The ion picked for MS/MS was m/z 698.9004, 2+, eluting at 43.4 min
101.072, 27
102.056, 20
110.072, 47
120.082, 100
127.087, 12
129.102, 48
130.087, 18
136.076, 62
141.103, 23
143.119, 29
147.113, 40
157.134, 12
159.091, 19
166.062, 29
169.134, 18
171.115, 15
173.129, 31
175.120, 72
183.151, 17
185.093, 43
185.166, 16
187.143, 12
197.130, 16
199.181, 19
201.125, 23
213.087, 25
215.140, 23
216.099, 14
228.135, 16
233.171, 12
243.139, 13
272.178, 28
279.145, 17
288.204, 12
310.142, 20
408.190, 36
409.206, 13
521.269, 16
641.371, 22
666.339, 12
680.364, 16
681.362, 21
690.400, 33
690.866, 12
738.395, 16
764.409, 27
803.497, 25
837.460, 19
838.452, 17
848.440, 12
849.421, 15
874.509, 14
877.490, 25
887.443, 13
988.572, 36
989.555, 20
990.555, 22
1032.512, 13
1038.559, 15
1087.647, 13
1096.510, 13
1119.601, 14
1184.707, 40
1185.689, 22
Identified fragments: {"y1": 175.120, "y2": 288.204, "y7": 803.497, "y9": 988.572, "y10": 1087.647, "y11": 1184.707, "y12++": 641.371, "b2": 213.087, "b3": 310.142, "b4": 409.206, "a2": 185.093}
Top hit: N(deam)PPVNAISTTLLR
Chance of being right: 98%
Runners-up: none in contention
Modified residues: deamidation on N1
Theoretical neutral mass: 1395.7722 Da
Precursor mass error: +10.1 ppm
Bonds covered: 7 of 12
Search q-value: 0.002
Organism: Homo sapiens
Neutral mass: 1395.786 Da
Order taken from the database: N5-A6, I7-L11

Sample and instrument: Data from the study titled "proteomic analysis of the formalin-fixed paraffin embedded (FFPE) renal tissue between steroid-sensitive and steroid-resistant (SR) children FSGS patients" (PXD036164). The sample was sourced from Homo sapiens. Pediatric focal segmental glomerulosclerosis patients were compared by steroid response to find proteins and pathways linked to steroid resistance. Formalin-fixed paraffin-embedded renal biopsies from steroid-sensitive and steroid-resistant patients were profiled by label-free LC-MS/MS proteomics. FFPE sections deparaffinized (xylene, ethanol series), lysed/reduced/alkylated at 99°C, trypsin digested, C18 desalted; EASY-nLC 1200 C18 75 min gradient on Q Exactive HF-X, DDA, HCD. Protease used: trypsin. Tandem mass spectra were obtained by HCD.